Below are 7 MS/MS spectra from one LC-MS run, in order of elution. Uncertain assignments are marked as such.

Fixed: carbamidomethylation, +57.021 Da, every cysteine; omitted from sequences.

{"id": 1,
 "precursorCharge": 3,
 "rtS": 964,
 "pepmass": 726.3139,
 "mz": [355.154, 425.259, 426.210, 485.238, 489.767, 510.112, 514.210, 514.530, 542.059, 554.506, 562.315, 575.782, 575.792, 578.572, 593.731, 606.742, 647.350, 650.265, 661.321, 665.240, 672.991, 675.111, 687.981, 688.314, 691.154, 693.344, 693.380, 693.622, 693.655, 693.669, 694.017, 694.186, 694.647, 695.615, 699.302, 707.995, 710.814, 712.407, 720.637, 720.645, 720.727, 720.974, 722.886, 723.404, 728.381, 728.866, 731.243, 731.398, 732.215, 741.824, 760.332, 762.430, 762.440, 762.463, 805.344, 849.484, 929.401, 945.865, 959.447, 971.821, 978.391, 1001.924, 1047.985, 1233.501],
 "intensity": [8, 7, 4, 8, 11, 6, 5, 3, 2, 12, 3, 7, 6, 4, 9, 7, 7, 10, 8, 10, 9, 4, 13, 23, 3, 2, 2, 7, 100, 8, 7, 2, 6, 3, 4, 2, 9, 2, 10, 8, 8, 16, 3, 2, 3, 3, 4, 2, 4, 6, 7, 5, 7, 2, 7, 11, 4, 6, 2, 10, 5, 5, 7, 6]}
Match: REEQTDTS(ph)DGESVTHHIR
Match probability: 50%
Not ruled out: REEQT(ph)DTSDGESVTHHIR (20%); REEQTDT(ph)SDGESVTHHIR (15%); something unlisted (15%)
The fragments leave the site open.
Precursor neutral mass: 2175.920 Da
Assigned peaks, taking the likeliest candidate:
y3	425.259
y8++	489.767
y4	562.315
y10++	575.782
y11-H2O++	650.265
parent-H3PO4+++	693.655
parent-NH3+++	720.637
parent-NH3+++ M+1	720.974
y6	762.440
y7	849.484
b8-H3PO4	929.401
b17++	1001.924

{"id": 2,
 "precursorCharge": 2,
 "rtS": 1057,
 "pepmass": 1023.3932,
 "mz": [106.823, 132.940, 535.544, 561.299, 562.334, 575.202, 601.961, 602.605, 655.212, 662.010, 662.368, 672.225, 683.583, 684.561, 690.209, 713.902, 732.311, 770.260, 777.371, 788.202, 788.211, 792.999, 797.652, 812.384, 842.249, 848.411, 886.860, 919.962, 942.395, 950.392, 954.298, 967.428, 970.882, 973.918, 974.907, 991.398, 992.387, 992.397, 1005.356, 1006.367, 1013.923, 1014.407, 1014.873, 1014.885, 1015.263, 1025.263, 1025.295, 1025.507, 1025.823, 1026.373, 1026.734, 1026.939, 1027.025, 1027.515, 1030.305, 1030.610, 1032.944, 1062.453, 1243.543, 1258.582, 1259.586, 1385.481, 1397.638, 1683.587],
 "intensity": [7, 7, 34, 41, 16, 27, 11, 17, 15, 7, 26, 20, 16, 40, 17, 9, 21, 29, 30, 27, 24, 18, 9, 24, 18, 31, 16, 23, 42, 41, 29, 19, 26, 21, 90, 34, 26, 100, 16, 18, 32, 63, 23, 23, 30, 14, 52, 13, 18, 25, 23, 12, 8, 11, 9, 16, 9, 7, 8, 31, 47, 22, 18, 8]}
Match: M(ox)PCESS(ph)PPESADTPTSTR
Match probability: 60%
Not ruled out: M(ox)PCES(ph)SPPESADTPTSTR (30%)
The fragments leave the site open.
Precursor neutral mass: 2044.772 Da
Assigned peaks, taking the likeliest candidate:
y5	561.299
y7	777.371
b6	788.202
y8	848.411
parent-CH4SO++	991.398
parent-NH3++	1014.885
y12	1258.582
y12 M+1	1259.586
b15	1683.587

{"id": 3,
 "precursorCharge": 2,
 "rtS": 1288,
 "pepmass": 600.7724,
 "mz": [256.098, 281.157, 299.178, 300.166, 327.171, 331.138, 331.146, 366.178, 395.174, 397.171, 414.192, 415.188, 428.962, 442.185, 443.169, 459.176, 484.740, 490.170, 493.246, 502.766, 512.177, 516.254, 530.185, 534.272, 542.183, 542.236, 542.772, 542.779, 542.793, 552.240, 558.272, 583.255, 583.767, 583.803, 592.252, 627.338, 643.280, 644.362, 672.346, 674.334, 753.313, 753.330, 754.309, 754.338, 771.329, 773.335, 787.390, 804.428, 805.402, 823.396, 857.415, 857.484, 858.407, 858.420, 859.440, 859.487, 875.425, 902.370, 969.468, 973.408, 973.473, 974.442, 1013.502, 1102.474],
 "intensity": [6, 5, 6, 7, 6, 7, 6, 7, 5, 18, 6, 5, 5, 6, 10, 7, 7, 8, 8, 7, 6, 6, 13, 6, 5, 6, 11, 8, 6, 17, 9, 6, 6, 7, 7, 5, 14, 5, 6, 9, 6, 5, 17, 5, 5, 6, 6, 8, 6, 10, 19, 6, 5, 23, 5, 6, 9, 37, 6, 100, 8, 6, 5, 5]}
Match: VQAMQIS(ph)SEK
Match probability: 50%
Not ruled out: VQAMQISS(ph)EK (50%)
The fragments leave the site open.
Precursor neutral mass: 1199.530 Da
Assigned peaks, taking the likeliest candidate:
int QAM	331.146
y4-H2O	512.177
y4	530.185
y9-H2O++	542.236
b5	558.272
parent-NH3++	592.252
y6-H2O	753.313
y6-NH3	754.309
y6	771.329
y8-H3PO4	875.425
y7	902.370
y8	973.408

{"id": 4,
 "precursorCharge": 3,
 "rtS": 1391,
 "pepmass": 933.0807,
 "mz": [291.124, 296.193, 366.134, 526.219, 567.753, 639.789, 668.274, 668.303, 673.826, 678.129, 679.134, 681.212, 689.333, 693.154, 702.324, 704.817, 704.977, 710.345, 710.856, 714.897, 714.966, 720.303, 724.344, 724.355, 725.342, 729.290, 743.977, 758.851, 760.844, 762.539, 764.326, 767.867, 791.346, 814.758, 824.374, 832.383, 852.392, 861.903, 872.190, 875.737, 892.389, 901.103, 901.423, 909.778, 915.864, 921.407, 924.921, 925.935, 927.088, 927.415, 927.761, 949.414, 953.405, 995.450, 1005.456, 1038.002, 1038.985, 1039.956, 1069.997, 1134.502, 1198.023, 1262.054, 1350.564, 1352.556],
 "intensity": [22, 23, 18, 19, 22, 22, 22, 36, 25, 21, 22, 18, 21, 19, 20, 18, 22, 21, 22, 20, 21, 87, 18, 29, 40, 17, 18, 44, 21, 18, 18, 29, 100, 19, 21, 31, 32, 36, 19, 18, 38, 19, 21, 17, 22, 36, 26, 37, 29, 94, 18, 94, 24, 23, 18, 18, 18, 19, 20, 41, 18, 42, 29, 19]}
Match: LTVENS(ph)PKQEAGISEGQGTAGEEEEK
Match probability: 85%
Not ruled out: something unlisted (15%)
Modifications: phosphorylation on S6 | Formula: C111H182N31O51P | Calculated monoisotopic mass: 2796.2339 Da | Precursor neutral mass: 2796.220 Da
Assigned peaks:
b3-H2O	296.193
y11++	567.753
y6	720.303
b13++	724.344
b14-H2O++	758.851
y15++	760.844
b14++	767.867
y7	791.346
b15++	832.383
b16-NH3++	852.392
y8	892.389
b17++	924.921
parent-H2O+++	927.088
parent-NH3+++	927.415
y9	949.414
b19-NH3++	995.450
y11	1134.502
y13	1350.564

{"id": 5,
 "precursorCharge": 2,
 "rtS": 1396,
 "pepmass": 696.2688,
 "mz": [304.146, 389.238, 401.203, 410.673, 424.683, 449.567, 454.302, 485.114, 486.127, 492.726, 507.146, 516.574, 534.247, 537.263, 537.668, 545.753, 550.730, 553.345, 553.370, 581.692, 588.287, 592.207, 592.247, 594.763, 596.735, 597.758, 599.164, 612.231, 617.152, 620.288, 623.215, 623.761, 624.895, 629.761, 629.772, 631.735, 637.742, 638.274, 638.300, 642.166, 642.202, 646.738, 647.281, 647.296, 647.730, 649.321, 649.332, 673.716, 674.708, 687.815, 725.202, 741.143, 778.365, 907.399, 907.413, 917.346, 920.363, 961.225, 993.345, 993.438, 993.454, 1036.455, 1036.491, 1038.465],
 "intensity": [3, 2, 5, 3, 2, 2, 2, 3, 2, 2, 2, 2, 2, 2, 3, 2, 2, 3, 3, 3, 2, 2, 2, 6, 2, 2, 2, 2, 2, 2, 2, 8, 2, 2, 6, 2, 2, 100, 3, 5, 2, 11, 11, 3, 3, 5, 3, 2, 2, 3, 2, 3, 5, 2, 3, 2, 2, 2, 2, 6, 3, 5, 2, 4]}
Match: S(ph)STEEEMEIEK
Match probability: 55%
Not ruled out: SS(ph)TEEEMEIEK (25%); SST(ph)EEEMEIEK (10%)
The fragments leave the site open.
Precursor neutral mass: 1390.523 Da
Assigned peaks, taking the likeliest candidate:
y3	389.238
parent-H3PO4++	647.281
y5	649.321
b6-H2O	725.202
y6	778.365
y7	907.413
y8	1036.455

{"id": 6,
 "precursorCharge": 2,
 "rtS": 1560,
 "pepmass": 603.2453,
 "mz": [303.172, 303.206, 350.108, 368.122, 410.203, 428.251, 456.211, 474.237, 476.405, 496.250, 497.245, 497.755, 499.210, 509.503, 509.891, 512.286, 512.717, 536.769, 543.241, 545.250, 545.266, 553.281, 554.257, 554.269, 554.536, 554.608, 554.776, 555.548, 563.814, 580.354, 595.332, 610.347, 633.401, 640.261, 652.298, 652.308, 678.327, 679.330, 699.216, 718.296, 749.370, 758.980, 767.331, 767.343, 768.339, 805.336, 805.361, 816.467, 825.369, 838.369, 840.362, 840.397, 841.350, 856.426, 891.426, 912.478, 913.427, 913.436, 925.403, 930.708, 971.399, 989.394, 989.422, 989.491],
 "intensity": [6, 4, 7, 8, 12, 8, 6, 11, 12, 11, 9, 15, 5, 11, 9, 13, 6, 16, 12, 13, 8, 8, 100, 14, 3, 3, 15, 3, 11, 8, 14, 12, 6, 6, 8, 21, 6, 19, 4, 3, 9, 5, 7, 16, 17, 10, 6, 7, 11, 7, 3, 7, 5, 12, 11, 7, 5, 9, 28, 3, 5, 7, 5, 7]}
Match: S(ph)ISADSFDQR
Match probability: 99%
Modifications: phosphorylation on S1 | Formula: C46H73N14O22P | Calculated monoisotopic mass: 1204.4761 Da | Precursor neutral mass: 1204.476 Da
Assigned peaks:
b3-H2O	350.108
b3	368.122
b5-H3PO4	456.211
b6-H3PO4	543.241
parent-H3PO4++	554.257
y5	652.308
y6	767.331
b8-H3PO4	805.336
y7	838.369
y8	925.403

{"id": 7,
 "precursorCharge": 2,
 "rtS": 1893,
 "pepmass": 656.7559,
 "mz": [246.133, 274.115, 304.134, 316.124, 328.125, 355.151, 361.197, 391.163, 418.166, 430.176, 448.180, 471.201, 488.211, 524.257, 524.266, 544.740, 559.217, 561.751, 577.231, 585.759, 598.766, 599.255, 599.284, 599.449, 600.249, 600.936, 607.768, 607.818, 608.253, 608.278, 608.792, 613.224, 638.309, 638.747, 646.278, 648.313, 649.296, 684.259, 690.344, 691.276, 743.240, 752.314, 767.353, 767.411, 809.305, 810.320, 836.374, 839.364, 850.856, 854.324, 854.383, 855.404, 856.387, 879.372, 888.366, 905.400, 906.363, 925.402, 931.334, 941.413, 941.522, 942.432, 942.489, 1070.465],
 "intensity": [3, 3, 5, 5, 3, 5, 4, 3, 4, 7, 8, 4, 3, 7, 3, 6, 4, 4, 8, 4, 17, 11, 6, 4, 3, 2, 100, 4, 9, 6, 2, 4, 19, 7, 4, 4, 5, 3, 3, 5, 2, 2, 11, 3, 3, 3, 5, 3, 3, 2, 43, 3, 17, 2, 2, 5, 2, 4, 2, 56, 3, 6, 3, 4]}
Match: GS(ph)FSSENYWR
Match probability: 99%
Modifications: phosphorylation on S2 | Formula: C55H74N15O21P | Calculated monoisotopic mass: 1311.4921 Da | Precursor neutral mass: 1311.497 Da
Assigned peaks:
b3-H3PO4	274.115
y2	361.197
b5-H3PO4	448.180
y7++	471.201
y3	524.257
y8++	544.740
b6-H3PO4	577.231
parent-H3PO4++	607.768
y4	638.309
b7-H3PO4	691.276
y5	767.353
y6-H2O	836.374
b8-H3PO4	854.324
y6	854.383
y7	941.413
y8-H2O	1070.465

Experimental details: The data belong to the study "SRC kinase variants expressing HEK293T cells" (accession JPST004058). The sample originates from Homo sapiens. Sample details: strain: HEK293T; material: cell lysate; extract: TiO2 phosphopeptide enrichment; genotype: GFP only (control). The digest was prepared with trypsin.